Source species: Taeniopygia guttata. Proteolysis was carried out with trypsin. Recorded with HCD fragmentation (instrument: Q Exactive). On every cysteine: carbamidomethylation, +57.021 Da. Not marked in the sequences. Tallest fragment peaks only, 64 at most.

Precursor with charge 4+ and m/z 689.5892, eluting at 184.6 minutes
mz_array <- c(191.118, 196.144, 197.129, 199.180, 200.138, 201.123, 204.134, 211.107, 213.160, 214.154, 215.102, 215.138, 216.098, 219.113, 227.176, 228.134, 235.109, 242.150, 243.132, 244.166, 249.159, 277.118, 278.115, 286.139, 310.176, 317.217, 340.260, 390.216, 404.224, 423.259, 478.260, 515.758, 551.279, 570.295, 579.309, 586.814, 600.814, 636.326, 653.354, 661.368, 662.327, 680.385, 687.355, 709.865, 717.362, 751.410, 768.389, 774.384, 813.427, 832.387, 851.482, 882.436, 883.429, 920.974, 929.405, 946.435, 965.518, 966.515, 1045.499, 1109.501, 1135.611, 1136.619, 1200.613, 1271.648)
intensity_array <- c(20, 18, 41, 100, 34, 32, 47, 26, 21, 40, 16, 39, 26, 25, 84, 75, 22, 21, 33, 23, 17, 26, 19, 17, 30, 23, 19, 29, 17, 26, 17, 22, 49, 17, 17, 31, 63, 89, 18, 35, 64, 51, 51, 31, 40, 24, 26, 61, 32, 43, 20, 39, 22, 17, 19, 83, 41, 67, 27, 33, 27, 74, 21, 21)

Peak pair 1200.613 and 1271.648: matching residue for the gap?
The gap amounts to 71.035; the matching residue is alanine (A) at residue mass 71.037.

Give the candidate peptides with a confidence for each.
#1 LELVHHGPM[Oxidation]AVAFEVYNDFM[Oxidation]LYK (confidence 99%)

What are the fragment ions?
m/z 636.326: b12^2+
m/z 946.435: y7
m/z 1136.619: b11-CH4SO
m/z 966.515: b9-CH4SO
m/z 600.814: b11^2+
m/z 774.384: b14^2+
m/z 551.279: b10^2+
m/z 832.387: y6
m/z 717.362: y5
m/z 882.436: y7-CH4SO
m/z 215.138: a2
m/z 243.132: b2
m/z 1109.501: y8
m/z 709.865: b13^2+
m/z 310.176: y2
m/z 1045.499: y8-CH4SO
m/z 768.389: y6-CH4SO
m/z 423.259: y3
m/z 515.758: b9^2+
m/z 242.150: internal AVA
m/z 1271.648: b12
m/z 1200.613: b11
m/z 929.405: y7-NH3
m/z 570.295: y4